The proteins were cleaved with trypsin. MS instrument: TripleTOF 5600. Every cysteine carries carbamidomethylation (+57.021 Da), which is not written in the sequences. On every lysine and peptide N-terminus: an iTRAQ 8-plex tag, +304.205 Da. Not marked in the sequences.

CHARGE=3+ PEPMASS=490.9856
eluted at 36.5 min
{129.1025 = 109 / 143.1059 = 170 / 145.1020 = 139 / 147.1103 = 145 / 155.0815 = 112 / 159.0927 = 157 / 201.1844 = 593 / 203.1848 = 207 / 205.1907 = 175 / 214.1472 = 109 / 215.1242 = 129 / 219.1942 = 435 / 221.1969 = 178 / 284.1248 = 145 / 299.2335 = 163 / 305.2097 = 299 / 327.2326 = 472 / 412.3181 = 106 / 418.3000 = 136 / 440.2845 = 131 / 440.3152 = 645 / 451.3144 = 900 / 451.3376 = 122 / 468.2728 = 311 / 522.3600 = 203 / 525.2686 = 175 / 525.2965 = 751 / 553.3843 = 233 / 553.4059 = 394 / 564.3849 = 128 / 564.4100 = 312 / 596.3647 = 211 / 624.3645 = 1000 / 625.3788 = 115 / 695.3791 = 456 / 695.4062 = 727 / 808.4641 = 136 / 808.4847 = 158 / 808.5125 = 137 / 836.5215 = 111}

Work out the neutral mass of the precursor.
1469.935 Da, obtained as 3 × (m/z − 1.00728).

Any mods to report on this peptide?
Nope.

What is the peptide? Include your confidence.
YGVALVLK
Certainty: high, 99%

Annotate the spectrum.
624.3645	b3
451.3144	y1
525.2965	b2
695.4062	b4
564.4100	y2
468.2728	b1
305.2097	whole tag
596.3647	a3
808.4847	b5
440.2845	a1

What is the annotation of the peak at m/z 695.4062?
You are looking at b4 at m/z 695.4062, which corresponds to the first 4 residues (YGVA), charge 1+.

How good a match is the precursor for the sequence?
Theoretical m/z = 490.9883, thus error = -5.5 ppm.

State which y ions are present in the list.
y1 and y2.

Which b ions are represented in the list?
b1, b2, b3, b4 and b5.